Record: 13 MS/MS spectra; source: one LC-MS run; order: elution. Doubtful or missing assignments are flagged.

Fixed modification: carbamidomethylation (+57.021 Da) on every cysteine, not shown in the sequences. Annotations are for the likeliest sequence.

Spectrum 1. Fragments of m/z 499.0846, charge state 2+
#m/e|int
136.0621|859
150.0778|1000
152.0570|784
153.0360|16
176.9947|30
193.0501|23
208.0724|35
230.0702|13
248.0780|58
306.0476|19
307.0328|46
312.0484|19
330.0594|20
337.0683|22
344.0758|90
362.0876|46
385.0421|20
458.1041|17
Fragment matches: no assignments
Putative peptide: unidentified

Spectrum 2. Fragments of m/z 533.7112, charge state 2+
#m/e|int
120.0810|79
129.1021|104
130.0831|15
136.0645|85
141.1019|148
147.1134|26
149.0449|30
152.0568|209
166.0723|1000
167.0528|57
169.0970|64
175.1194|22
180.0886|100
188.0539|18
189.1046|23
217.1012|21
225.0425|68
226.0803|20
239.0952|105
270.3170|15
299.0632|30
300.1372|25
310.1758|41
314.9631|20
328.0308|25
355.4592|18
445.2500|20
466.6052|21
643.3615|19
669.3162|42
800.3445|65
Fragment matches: 129.1021 = y1-H2O, 800.3445 = y6, 169.0970 = b2-H3PO4, 669.3162 = y5, 310.1758 = y2, 147.1134 = y1, 300.1372 = b3-H3PO4
Putative peptide: S(+79.97)VMTEEYK
Probability: 0.90
Molecular formula: C42H68N9O19PS
Source protein: Far upstream element-binding protein 1 (FUBP1, Q96AE4)
Organism: Homo sapiens

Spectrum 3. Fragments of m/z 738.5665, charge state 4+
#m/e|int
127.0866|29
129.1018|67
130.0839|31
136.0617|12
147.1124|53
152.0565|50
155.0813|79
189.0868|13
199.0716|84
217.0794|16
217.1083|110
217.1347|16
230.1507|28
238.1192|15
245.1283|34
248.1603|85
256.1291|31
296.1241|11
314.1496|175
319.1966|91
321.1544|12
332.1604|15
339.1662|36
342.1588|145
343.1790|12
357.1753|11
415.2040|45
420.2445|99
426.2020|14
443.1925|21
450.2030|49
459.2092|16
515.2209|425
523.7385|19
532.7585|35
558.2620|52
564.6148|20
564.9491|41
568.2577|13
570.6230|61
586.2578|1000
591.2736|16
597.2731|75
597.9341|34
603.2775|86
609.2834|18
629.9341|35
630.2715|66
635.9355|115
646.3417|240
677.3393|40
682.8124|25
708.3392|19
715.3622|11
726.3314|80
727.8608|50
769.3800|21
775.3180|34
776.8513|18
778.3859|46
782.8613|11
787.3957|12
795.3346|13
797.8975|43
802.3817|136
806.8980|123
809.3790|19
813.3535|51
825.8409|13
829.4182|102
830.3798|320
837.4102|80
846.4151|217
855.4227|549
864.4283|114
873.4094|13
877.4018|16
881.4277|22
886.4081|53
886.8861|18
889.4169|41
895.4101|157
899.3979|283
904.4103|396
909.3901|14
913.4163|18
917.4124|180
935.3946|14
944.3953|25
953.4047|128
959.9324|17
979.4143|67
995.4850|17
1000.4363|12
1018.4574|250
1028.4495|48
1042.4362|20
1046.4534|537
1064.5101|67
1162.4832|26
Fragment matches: 586.2578 = b6, 1046.4534 = b10, 515.2209 = b5, 904.4103 = y17-H3PO4++, 830.3798 = b8, 899.3979 = b9-H2O, 1018.4574 = a10, 646.3417 = y6, 917.4124 = b9, 314.1496 = int PFS-H2O, 342.1588 = b7++, 802.3817 = a8, 953.4047 = y17++, 635.9355 = y17+++, 420.2445 = y4, 319.1966 = y3, 248.1603 = y2, 726.3314 = y13-H3PO4++, 155.0813 = int PG, 979.4143 = y9-H3PO4, 129.1018 = y1-H2O, 147.1124 = y1, 558.2620 = a6, 450.2030 = b9-H2O++, 1028.4495 = b10-H2O, 889.4169 = a9, 775.3180 = y13++, 245.1283 = int PF, 130.0839 = y1-NH3, 256.1291 = int PGT, 127.0866 = int PG-CO, 230.1507 = y2-H2O, 682.8124 = y12-H3PO4++, 944.3953 = y17-H2O++, 776.8513 = y14-H3PO4++, 459.2092 = b9++, 217.1347 = int PF-CO, 238.1192 = int PGT-H2O, 332.1604 = int PFS, 825.8409 = y14++, 189.0868 = int TS, 795.3346 = y7-H2O, 715.3622 = y7-H3PO4, 357.1753 = int PGTT
Putative peptide: RGEGDAPFSEPGTTSTQRPS(+79.97)S(+79.97)PETATK
Probability: 0.70
Next best: RGEGDAPFSEPGTTST(+79.97)QRPSS(+79.97)PETATK [0.20]; RGEGDAPFSEPGTTS(+79.97)TQRPSS(+79.97)PETATK [0.05]
Source protein: Serine/arginine repetitive matrix protein 2 (SRRM2, Q9UQ35)
Organism: Homo sapiens

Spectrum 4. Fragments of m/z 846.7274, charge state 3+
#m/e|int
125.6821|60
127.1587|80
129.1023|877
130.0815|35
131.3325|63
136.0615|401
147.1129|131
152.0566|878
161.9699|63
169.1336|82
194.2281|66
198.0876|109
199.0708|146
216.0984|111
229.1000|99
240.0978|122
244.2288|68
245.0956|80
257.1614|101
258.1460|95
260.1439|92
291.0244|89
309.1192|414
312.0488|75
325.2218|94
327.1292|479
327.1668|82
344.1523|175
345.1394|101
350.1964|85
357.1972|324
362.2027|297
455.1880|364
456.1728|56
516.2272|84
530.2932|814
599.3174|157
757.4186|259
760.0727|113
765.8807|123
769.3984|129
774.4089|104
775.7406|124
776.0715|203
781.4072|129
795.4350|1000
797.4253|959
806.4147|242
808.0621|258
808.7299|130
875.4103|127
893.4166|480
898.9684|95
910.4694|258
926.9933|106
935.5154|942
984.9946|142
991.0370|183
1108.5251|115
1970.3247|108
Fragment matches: no assignments
Putative peptide: not identified

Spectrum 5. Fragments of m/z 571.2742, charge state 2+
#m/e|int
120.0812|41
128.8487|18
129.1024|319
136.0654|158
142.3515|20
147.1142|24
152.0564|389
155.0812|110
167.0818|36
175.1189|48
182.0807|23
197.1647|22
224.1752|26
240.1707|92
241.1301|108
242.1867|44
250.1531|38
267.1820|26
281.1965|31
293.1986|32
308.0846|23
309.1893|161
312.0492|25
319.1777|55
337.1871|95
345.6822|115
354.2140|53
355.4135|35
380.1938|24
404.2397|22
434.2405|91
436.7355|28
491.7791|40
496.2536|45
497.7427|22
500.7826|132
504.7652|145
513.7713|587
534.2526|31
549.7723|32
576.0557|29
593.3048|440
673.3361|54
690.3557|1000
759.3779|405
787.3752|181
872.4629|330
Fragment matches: no assignments
Putative peptide: no reliable match

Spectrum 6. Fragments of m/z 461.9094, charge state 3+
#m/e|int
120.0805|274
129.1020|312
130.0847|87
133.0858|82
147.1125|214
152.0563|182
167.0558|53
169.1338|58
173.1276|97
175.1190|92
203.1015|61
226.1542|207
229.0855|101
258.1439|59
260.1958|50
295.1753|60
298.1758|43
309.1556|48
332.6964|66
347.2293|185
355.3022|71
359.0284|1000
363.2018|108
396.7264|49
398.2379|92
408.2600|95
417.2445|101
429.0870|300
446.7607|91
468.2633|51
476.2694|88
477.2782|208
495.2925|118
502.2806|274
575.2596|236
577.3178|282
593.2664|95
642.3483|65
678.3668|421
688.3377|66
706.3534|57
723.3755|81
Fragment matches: 678.3668 = y6, 129.1020 = y1-H2O, 577.3178 = y5, 575.2596 = b5-H2O, 147.1125 = y1, 226.1542 = b2, 347.2293 = y3, 495.2925 = b5-H3PO4, 593.2664 = b5, 408.2600 = b4-H3PO4, 476.2694 = y4, 130.0847 = y1-NH3, 688.3377 = b6-H2O, 295.1753 = b3-H3PO4, 706.3534 = b6, 260.1958 = y2
Putative peptide: KPS(+79.97)ISITTESLK
Probability: 0.98
Molecular formula: C57H103N14O23P
Source protein: Apoptotic chromatin condensation inducer in the nucleus (ACIN1, Q9UKV3)
Organism: Homo sapiens

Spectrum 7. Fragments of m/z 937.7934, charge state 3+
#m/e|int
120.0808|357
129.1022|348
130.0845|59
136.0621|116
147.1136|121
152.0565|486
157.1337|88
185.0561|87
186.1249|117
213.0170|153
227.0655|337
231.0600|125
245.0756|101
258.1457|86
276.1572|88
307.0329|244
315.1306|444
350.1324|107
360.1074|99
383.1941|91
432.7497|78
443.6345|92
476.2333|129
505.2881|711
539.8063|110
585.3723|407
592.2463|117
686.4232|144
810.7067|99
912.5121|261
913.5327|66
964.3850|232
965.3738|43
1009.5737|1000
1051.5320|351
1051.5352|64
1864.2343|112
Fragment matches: no assignments
Putative peptide: none found

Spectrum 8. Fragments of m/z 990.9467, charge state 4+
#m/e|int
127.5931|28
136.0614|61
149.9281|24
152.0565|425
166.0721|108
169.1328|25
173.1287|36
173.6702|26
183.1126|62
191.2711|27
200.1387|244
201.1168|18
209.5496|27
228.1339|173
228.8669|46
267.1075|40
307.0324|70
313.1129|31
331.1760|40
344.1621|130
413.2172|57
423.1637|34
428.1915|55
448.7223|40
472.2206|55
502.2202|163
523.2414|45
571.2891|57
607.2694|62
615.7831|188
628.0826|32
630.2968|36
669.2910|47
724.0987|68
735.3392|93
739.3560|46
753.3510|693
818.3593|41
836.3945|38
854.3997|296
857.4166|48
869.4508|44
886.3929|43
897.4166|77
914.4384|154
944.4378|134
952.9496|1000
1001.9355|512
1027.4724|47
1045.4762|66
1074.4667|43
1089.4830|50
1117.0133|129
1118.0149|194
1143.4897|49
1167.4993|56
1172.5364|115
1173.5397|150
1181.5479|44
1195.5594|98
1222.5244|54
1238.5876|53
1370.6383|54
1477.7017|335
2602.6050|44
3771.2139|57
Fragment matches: 952.9496 = y18-H3PO4++, 753.3510 = y6, 1001.9355 = y18++, 1477.7017 = y13, 854.3997 = y7, 200.1387 = a2, 228.1339 = b2, 914.4384 = b9, 1173.5397 = b11, 344.1621 = int PVM(+15.99), 1195.5594 = y10, 735.3392 = y6-H2O, 897.4166 = b9-NH3, 1045.4762 = b10, 571.2891 = b5, 413.2172 = y3, 428.1915 = int GQNQ, 472.2206 = int PVM(+15.99)Q, 857.4166 = b8, 1027.4724 = b10-H2O, 739.3560 = y13++, 1181.5479 = y23-H3PO4++, 267.1075 = int HE, 836.3945 = y7-H2O
Putative peptide: QVPVM(+15.99)QGTGMQGASIQGGSQPGGFS(+79.97)PGQNQVTPQDHEK
Probability: 0.90
Molecular formula: C161H255N50O61PS2
Source protein: Cleavage stimulation factor subunit 2 (CSTF2, P33240)
Organism: Homo sapiens

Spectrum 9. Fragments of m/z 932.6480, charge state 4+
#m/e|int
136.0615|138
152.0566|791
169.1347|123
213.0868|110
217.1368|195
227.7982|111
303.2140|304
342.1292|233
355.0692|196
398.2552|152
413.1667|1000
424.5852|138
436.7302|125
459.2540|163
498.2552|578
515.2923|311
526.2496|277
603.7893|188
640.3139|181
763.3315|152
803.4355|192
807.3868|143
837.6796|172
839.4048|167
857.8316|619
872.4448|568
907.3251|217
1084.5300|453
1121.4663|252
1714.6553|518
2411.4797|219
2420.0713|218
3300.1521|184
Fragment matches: no assignments
Putative peptide: not identified

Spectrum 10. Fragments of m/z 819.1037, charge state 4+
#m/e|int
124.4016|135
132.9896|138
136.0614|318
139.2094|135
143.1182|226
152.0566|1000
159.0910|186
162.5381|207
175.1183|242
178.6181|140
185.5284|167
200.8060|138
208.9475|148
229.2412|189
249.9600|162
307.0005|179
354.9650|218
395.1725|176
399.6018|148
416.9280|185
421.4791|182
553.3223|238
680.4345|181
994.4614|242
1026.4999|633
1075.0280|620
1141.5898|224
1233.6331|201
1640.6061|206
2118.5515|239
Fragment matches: no assignments
Putative peptide: unidentified

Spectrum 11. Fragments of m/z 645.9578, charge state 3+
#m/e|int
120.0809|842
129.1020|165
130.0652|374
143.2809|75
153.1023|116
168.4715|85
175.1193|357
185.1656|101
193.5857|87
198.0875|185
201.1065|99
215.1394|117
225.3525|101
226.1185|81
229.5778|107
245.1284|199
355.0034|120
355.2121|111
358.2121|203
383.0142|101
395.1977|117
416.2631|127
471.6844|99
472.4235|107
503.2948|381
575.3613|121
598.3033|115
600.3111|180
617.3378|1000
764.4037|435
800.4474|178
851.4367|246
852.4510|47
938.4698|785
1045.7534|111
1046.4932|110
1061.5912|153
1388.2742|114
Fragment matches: 617.3378 = y5, 120.0809 = immonium F, 938.4698 = y8, 764.4037 = y6, 503.2948 = y4, 175.1193 = y1, 851.4367 = y7, 600.3111 = y5-NH3, 416.2631 = y3, 215.1394 = b2, 598.3033 = b5-H3PO4
Putative peptide: LTQS(+79.97)WSSQSSFNSLQR
Probability: 0.50
Next best: LTQSWS(+79.97)SQSSFNSLQR [0.25]; LTQSWSS(+79.97)QSSFNSLQR [0.20]
Source protein: Protein C-ets-1 (ETS1, P14921)
Organism: Homo sapiens

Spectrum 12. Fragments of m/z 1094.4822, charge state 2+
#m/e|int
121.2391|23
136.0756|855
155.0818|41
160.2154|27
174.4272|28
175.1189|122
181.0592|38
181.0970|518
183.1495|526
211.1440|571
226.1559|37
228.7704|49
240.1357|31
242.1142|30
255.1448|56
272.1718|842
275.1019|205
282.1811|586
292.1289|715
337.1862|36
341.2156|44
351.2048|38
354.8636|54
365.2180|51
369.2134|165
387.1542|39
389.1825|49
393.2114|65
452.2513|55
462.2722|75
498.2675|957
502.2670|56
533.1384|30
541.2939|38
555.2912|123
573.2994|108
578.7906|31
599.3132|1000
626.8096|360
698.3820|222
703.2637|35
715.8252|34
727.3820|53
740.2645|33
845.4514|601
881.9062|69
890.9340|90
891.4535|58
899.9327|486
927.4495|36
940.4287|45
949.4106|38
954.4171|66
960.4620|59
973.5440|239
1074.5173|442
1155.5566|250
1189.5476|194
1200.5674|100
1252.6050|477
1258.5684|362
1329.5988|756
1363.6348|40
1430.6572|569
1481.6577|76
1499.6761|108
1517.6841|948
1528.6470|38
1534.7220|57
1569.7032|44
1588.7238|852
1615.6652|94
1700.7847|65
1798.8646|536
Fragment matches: 599.3132 = y5, 498.2675 = y4, 1517.6841 = y14-H3PO4, 136.0756 = immonium Y, 1588.7238 = y15-H3PO4, 272.1718 = y2, 1329.5988 = y12-H3PO4, 292.1289 = b2, 845.4514 = y7, 282.1811 = int PLA, 211.1440 = int PL, 1430.6572 = y13-H3PO4, 1798.8646 = y17-H3PO4, 183.1495 = int PL-CO, 899.9327 = y17-H3PO4++, 1074.5173 = y9, 1258.5684 = y11-H3PO4, 698.3820 = y6, 275.1019 = b2-NH3, 1189.5476 = y10, 369.2134 = int PLAS, 555.2912 = b5-H2O, 175.1189 = y1, 573.2994 = b5, 1615.6652 = y14, 502.2670 = b4, 255.1448 = y2-NH3, 389.1825 = b3, 541.2939 = int PLASTA, 715.8252 = y13-H3PO4++
Putative peptide: YQPLASTAS(+79.97)DNDFVTPEPR
Probability: 0.99
Molecular formula: C92H139N24O36P
Source protein: Condensin complex subunit 1 (NCAPD2, Q15021)
Organism: Homo sapiens

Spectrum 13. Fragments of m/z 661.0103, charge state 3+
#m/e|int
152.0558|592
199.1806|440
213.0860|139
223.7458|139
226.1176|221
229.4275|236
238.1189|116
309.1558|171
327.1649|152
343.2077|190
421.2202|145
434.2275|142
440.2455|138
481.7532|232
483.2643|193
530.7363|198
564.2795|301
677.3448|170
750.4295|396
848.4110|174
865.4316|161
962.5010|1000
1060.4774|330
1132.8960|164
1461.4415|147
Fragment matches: no assignments
Putative peptide: no reliable match

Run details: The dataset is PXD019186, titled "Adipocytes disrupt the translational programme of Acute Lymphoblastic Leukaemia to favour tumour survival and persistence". The sample is from Homo sapiens. Sample conditions: strain: Nalm-6; material: leukaemia cells isolated from co-culture; health: acute lymphoblastic leukaemia; medium: RPMI 1640 with 10% FBS; extract: phosphopeptides (TiO2 enrichment). The digestion used trypsin. Tandem mass spectra were obtained on Q Exactive.